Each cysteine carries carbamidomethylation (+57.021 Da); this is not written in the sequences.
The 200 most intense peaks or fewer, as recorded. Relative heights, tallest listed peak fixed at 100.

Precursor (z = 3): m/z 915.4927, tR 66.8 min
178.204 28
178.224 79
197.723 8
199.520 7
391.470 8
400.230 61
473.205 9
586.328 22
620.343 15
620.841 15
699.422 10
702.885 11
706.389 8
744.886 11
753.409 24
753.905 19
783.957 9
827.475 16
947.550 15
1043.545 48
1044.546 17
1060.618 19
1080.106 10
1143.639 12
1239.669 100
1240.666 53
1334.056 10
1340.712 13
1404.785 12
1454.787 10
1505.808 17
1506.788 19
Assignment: AK[+114.0429]AAIHQILTENTPVSEQLSVPQR (confidence 90%)
Modifications: a diglycine remnant of ubiquitin on K2; Calculated mass: 2743.4617 Da; Precursor error: -2.0 ppm; Intensity explained: 72%; Bond coverage: 11 of 23; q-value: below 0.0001; From protein: Tudor and KH domain-containing protein (TDRKH, Q9Y2W6); Organism: Homo sapiens
Peak labels:
y11	1239.669
y3	400.230
y11 M+1	1240.666
y9	1043.545
b13^2	753.409
y5	586.328
b13^2 M+1	753.905
b9	1060.618
y9 M+1	1044.546
b13	1505.808
y7	827.475
b8	947.550
y11^2 M+1	620.841
y11^2	620.343
y12	1340.712
b12	1404.785
b13-NH3^2	744.886
b12^2	702.885
y13	1454.787
y6	699.422
b6	706.389

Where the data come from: Source species: Homo sapiens. Experimental condition: strain: HEK293T; material: cells; genotype: mysterin RING finger mutant (H4014N) overexpression; extract: K-ε-GG ubiquitin remnant peptide enrichment. Peptides were generated by digestion with trypsin. Instrument: Orbitrap Fusion Lumos; fragmentation: HCD.